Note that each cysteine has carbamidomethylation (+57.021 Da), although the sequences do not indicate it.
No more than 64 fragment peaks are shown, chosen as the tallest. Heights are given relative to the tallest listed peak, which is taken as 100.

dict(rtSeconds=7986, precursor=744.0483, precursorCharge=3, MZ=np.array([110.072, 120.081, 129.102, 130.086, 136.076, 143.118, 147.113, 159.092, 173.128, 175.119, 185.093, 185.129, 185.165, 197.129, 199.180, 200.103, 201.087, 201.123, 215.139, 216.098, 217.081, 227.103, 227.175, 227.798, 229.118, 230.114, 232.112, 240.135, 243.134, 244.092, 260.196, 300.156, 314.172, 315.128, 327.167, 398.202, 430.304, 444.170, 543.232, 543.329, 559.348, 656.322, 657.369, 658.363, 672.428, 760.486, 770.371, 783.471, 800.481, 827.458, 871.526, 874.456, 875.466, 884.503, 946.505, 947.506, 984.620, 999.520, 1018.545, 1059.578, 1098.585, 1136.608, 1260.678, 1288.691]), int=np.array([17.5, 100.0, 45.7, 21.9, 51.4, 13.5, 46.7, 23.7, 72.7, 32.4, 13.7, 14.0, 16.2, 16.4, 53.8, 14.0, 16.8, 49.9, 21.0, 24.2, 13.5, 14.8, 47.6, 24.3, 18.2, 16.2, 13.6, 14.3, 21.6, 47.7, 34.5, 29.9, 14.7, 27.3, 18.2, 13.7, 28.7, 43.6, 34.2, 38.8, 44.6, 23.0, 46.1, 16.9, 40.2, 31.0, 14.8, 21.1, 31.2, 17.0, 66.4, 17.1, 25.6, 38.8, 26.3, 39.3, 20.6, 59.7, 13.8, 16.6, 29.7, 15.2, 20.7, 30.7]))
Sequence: NEAEVINMSEELAQLEGILK 99%
Chemical formula: C95H160N24O35S
Bonds covered: 14 of 19
Organism: Mus musculus
Order taken from the database: N1-E2, M8-E11, G17-I18
What each peak is: 871.526 [y(8)+]; 244.092 [b(2)+]; 147.113 [y(1)+]; 129.102 [y(1)-H2O+]; 559.348 [y(5)+]; 444.170 [b(4)+]; 672.428 [y(6)+]; 260.196 [y(2)+]; 543.232 [b(5)+]; 800.481 [y(7)+]; 300.156 [int(AEV)]; 430.304 [y(4)+]; 315.128 [b(3)+]; 216.098 [a(2)+]; 656.322 [b(6)+]; 130.086 [y(1)-NH3+]; 783.471 [y(7)-NH3+]; 984.620 [y(9)+]; 770.371 [b(7)+]; 314.172 [int(ELA)]

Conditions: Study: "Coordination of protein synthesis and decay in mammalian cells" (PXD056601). organism=Mus musculus. The proteins underwent trypsin digestion. Fragmentation by HCD; spectra measured on Orbitrap Exploris 480.